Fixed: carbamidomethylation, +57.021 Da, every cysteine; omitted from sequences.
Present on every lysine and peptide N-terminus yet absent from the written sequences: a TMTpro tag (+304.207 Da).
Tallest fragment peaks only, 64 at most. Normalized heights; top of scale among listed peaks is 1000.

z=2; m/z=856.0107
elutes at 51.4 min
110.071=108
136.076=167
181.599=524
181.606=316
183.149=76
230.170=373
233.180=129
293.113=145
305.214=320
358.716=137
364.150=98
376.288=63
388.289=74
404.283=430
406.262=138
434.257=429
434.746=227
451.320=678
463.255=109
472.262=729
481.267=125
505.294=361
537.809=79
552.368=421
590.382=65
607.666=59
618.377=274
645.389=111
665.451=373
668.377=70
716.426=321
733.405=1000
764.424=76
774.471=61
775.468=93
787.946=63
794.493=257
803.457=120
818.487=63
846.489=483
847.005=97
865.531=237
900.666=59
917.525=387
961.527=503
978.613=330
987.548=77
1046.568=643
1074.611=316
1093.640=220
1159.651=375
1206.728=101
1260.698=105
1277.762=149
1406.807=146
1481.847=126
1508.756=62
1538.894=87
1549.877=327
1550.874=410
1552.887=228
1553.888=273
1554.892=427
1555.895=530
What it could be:
  EALDLAELTK [confident]
Mods: only the fixed ones
Elemental formula: C64[13C]14H133N13[15N]4O24
Error: +0.5 ppm
Share of listed intensity explained: 47%
Source protein: FUN14 domain-containing protein 2 (Fundc2, Q9D6K8)
Protein positions: 14-23
Protein's organism: Mus musculus
Specificity: one end was not made by the enzyme
Order not shown by the fragments: none
Peak identities: 305.214: whole tag, 406.262: a1, 434.257: b1, 451.320: y1, 505.294: b2, 552.368: y2, 590.382: a3, 618.377: b3, 665.451: y3, 733.405: b4, 794.493: y4, 846.489: b5, 847.005: precursor-H2O²⁺, 865.531: y5, 917.525: b6, 978.613: y6, 1046.568: b7, 1093.640: y7, 1159.651: b8, 1206.728: y8, 1260.698: b9, 1277.762: y9

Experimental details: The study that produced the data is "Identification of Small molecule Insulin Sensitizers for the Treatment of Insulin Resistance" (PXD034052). Organism(s): Mus musculus. Reduction, alkylation, SP3 cleanup, trypsin/Lys-C digestion, TMTpro-16plex labelling, pooling, basic pH reverse-phase fractionation (24 fractions, 12 analysed), stage-tip desalting, LC-MS/MS on Orbitrap Eclipse. Conditions of this sample: multiplex: pooled TMTpro-16plex channels of mixed experimental conditions. Proteins were proteolysed with trypsin. The spectra come from Orbitrap Eclipse, and fragmentation was by HCD.